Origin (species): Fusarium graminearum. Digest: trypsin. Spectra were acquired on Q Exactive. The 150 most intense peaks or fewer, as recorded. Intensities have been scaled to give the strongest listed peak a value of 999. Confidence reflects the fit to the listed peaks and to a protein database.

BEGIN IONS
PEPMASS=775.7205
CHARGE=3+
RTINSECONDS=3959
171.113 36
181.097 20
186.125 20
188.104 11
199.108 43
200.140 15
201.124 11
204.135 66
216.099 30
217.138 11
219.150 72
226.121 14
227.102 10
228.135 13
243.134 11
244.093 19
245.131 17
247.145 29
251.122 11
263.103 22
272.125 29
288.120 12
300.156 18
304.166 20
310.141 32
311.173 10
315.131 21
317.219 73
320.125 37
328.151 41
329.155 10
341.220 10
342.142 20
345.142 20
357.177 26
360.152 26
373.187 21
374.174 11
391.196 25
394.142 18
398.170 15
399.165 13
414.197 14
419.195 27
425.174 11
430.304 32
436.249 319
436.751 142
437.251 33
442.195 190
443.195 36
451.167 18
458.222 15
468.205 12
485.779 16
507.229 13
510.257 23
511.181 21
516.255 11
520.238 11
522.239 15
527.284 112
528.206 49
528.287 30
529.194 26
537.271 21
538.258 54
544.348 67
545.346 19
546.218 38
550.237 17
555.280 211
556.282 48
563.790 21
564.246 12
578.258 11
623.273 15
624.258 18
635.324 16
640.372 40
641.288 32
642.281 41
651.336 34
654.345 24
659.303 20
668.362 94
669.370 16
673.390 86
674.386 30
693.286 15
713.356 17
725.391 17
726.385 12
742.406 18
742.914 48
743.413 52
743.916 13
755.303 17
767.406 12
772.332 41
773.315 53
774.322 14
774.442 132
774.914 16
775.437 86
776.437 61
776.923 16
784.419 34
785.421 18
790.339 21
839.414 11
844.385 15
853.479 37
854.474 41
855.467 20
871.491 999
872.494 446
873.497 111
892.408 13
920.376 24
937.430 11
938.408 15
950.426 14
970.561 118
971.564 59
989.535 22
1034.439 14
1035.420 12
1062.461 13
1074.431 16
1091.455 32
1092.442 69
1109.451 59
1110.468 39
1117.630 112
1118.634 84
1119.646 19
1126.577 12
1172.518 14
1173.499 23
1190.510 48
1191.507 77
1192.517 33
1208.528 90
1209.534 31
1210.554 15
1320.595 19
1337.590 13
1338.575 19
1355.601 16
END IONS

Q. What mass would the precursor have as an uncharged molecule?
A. By the relation M = (m/z − 1.00728) × 3, M is 2324.140 Da.

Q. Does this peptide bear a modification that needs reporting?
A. Nope.

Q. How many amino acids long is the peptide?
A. A total of 22 residues.

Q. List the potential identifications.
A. GSNTGELMFDGVFVPTENILGK - very high, 99%

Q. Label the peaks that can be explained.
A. 171.113: int. LG | 181.097: int. PT-18 | 186.125: y2-18 | 188.104: int. NT-28 | 199.108: int. PT | 200.140: int. NI-28 | 204.135: y2 | 216.099: int. NT | 217.138: int. LM-28 | 219.150: int. VF-28 | 228.135: int. NI | 243.134: int. EL | 244.093: int. EN | 245.131: int. LM | 247.145: int. VF | 263.103: int. FD | 272.125: int. DGV | 288.120: int. TGE | 300.156: int. GEL | 304.166: int. GVF | 310.141: int. PTE-18 | 317.219: y3 | 320.125: int. FDG | 328.151: int. PTE | 329.155: int. PTE 13C | 341.220: int. NIL | 342.142: b4-18 | 345.142: int. TEN | 357.177: int. ENI | 360.152: b4 | 374.174: int. ELM | 394.142: int. MFD | 399.165: b5-18 | 419.195: int. FDGV | 430.304: y4 | 436.249: y8^2 | 436.751: y8^2 13C | 437.251: y8^2 13C2 | 442.195: int. PTEN | 443.195: int. PTEN 13C | 451.167: int. MFDG | 485.779: y9^2 | 507.229: int. LMFD | 528.206: b6-18 | 529.194: b6-17 | 544.348: y5 | 545.346: y5 13C | 546.218: b6 | 555.280: int. PTENI | 556.282: int. PTENI 13C | 641.288: b7-18 | 642.281: b7-17 | 659.303: b7 | 668.362: int. PTENIL | 669.370: int. PTENIL 13C | 673.390: y6 | 772.332: b8-18 | 773.315: b8-17 | 774.322: b8-17 13C | 790.339: b8 | 853.479: y8-18 | 871.491: y8 | 872.494: y8 13C | 873.497: y8 13C2 | 920.376: b9-17 | 970.561: y9 | 971.564: y9 13C | 1035.420: b10-17 | 1091.455: b11-18 | 1092.442: b11-17 | 1109.451: b11 | 1117.630: y10 | 1118.634: y10 13C | 1119.646: y10 13C2 | 1190.510: b12-18 | 1191.507: b12-17 | 1192.517: b12-17 13C | 1208.528: b12 | 1209.534: b12 13C | 1337.590: b13-18 | 1338.575: b13-17 | 1355.601: b13

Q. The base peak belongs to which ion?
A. The ion y8 gives the peak at m/z 871.491; it corresponds to the last 8 residues (PTENILGK), charge 1+.

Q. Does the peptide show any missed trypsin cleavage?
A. Count: 0.